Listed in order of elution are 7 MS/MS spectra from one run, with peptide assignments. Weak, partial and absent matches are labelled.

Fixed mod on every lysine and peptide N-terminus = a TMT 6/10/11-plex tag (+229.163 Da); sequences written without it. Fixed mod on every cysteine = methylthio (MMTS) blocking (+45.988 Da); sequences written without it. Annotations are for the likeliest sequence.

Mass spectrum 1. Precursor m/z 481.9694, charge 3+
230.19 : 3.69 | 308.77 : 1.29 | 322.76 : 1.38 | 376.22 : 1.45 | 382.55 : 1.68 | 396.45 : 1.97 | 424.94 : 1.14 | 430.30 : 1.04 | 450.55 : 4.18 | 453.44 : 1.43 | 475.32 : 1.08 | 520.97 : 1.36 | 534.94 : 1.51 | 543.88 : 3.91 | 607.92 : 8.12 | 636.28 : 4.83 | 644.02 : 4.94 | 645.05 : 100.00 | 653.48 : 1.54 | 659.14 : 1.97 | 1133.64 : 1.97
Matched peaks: y4-NH3 = 636.28
Best match: GKFGGYK (90%)
Measured neutral mass: 1442.886 Da

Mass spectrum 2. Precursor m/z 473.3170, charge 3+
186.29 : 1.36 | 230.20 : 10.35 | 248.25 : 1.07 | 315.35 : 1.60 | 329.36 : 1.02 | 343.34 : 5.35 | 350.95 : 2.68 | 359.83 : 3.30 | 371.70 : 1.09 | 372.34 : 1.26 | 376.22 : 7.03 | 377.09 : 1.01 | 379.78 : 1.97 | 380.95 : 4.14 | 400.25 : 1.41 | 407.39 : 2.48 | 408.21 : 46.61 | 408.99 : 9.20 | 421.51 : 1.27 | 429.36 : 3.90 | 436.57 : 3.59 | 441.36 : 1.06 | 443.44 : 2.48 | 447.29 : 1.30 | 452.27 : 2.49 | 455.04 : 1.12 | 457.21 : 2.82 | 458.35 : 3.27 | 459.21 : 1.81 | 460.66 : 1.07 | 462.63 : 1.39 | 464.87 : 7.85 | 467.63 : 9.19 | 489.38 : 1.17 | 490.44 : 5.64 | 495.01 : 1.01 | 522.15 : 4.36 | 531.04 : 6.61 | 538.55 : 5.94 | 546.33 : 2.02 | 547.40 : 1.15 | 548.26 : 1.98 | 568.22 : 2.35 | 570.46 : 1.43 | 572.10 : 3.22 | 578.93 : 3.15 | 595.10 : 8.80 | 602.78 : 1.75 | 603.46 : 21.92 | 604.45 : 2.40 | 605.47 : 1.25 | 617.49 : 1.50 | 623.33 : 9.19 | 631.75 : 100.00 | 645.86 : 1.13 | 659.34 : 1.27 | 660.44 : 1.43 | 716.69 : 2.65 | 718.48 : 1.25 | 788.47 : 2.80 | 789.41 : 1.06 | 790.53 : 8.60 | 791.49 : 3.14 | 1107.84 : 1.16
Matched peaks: b3²⁺ = 408.21, y4 = 603.46, parent-H2O³⁺ = 467.63, y1 = 376.22, b6²⁺ = 522.15, y4+i = 604.45, y3 = 546.33, y1+i = 377.09
Best match: VKEGGLK (98%)
Measured neutral mass: 1416.929 Da

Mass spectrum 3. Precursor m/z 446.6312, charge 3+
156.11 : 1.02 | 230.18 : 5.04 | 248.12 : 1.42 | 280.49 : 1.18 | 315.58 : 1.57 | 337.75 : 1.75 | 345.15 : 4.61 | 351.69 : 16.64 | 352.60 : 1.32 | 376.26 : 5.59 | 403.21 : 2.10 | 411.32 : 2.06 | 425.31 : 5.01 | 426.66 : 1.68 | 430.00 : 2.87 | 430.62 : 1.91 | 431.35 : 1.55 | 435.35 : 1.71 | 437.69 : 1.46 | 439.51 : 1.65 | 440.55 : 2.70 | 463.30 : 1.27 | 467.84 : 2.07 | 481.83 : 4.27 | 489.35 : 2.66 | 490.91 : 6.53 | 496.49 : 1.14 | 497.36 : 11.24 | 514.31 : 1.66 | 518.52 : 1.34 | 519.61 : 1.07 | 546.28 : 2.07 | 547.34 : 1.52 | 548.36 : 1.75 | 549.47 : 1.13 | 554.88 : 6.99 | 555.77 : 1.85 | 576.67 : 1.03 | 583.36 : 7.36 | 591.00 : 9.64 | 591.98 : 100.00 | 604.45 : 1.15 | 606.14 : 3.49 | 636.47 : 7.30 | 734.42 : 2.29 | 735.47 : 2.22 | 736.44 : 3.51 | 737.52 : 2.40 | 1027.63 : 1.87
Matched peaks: y4²⁺ = 351.69, b3 = 636.47, y1 = 376.26, b5²⁺ = 425.31, b6²⁺ = 481.83, y2 = 489.35
Best match: LRHNVIK (75%)
Measured neutral mass: 1336.872 Da

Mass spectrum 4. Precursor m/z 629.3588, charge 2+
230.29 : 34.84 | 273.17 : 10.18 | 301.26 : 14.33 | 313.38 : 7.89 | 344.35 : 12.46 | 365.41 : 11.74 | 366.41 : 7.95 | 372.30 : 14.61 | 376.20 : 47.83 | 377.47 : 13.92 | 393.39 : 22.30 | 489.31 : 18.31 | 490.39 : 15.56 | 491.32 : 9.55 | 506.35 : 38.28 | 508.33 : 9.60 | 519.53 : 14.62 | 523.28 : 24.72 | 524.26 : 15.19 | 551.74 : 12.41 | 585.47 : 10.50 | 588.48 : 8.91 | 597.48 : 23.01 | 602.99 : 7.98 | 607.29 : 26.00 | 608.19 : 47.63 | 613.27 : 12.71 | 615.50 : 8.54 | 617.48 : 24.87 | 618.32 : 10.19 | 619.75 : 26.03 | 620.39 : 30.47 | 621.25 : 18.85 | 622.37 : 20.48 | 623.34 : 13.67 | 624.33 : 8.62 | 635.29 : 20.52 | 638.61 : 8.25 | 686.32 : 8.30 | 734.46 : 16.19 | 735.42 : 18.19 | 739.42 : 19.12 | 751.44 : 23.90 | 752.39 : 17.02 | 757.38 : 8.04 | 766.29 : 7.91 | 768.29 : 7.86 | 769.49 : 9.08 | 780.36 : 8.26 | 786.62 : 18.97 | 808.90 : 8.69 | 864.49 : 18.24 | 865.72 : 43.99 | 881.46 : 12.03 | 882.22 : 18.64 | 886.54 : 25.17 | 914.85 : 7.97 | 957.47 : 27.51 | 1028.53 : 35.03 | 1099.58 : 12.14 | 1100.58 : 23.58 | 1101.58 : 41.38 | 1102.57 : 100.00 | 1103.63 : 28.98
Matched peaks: y1 = 376.20, y6 = 957.47, y5 = 886.54, b5-H2O = 751.44, y4 = 739.42, y2 = 489.31, b6-H2O = 864.49, b2 = 372.30, b1 = 301.26, a2 = 344.35, a1 = 273.17, b5 = 769.49, y3 = 638.61
Best match: AAFTCIK (99%)
Measured neutral mass: 1256.703 Da

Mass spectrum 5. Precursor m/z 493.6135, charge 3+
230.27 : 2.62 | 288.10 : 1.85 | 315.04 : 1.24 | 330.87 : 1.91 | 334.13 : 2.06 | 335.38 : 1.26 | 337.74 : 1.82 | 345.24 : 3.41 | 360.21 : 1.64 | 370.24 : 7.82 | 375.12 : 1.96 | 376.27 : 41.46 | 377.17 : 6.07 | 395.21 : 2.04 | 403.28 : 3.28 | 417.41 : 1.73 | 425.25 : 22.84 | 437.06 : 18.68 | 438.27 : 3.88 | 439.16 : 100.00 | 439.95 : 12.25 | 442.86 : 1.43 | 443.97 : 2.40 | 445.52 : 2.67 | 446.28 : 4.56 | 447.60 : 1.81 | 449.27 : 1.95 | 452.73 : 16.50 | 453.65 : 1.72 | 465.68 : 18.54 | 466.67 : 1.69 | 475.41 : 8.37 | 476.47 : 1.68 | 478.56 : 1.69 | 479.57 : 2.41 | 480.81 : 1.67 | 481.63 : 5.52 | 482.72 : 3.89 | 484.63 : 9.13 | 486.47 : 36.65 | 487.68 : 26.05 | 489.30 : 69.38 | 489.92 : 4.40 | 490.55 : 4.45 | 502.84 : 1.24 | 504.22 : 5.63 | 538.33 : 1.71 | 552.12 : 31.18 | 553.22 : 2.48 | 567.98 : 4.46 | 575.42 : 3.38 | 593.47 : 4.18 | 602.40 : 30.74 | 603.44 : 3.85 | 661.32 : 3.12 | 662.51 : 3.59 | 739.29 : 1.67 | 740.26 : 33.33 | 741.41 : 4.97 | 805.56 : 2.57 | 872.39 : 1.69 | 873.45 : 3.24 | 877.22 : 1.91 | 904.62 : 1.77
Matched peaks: b5²⁺ = 439.16, y2 = 489.30, y1 = 376.27, b4 = 740.26, b7²⁺ = 552.12, y3 = 602.40, y4²⁺ = 370.24, y1+i = 377.17, b4+i = 741.41, y7²⁺ = 567.98, y3+i = 603.44, b1 = 345.24, y5²⁺ = 443.97
Best match: DVCFHLLK (99%)
Measured neutral mass: 1477.819 Da

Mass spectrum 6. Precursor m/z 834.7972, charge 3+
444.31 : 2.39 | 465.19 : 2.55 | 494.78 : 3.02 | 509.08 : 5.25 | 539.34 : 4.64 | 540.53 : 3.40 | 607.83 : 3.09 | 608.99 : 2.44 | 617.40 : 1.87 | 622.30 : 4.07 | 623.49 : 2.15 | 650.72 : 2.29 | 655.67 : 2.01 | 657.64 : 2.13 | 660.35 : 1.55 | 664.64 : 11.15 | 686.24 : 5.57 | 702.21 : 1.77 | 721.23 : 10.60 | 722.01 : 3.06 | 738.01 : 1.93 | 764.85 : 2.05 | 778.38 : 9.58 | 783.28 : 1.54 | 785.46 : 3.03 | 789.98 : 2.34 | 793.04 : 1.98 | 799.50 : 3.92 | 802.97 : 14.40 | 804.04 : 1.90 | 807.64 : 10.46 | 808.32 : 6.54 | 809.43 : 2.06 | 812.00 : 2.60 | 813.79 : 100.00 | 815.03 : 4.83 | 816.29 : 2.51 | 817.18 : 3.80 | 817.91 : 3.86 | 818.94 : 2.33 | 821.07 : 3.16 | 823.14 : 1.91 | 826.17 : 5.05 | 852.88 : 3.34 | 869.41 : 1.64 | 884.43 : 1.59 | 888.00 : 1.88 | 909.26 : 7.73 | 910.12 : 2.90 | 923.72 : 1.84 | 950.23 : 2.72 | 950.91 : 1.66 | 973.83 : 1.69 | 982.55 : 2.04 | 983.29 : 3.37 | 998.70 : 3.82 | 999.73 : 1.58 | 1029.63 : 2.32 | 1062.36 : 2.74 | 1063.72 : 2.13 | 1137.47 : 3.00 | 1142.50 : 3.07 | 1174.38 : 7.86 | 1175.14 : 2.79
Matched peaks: b9²⁺ = 664.64, b10²⁺ = 721.23, b11²⁺ or y11-H2O²⁺ = 778.38, y2 = 539.34, y4 = 799.50, b8²⁺ = 607.83, y6 = 1062.36, b2 = 444.31, b14²⁺ = 982.55
Best match: VDKAGSPTLLNCLM[Oxidation]YK (99%)
Measured neutral mass: 2501.370 Da

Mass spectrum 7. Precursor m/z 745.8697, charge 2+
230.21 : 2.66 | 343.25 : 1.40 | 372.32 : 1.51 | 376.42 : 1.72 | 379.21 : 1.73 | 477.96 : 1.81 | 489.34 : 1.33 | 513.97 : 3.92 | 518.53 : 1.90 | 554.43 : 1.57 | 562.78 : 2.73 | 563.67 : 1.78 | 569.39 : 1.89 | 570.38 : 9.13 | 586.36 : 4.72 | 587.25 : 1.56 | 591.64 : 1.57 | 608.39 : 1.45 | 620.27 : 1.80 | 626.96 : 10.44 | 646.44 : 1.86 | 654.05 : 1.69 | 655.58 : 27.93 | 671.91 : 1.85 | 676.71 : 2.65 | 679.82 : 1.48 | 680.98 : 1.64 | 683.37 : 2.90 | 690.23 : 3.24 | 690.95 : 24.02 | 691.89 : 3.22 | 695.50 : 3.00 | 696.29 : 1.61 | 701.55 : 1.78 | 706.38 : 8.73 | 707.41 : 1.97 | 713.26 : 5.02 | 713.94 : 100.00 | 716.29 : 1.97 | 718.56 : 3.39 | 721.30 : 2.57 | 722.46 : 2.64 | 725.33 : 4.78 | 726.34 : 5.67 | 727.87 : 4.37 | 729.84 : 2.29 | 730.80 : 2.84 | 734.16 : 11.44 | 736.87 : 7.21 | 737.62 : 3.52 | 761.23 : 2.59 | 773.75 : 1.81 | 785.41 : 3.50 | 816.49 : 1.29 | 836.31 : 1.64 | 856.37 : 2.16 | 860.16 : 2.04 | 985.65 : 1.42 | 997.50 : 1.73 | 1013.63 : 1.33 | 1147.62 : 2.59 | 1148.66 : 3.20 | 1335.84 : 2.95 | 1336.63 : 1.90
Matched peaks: b4 = 706.38, parent-H2O²⁺ = 736.87, y4 = 785.41, b4+i = 707.41
Best match: CVIDICM[Oxidation]K (90%)
Measured neutral mass: 1489.725 Da

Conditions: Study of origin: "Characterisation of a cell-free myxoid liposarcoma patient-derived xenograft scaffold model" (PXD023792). Organism of origin: Homo sapiens. Recorded for this sample: material: decellularised tumour scaffold; clinical group: myxoid liposarcoma. Protease used: trypsin. Peptides were fragmented with CID and the spectra were recorded on Orbitrap Fusion. Fragments were measured at unit resolution, so match them within 0.5 m/z.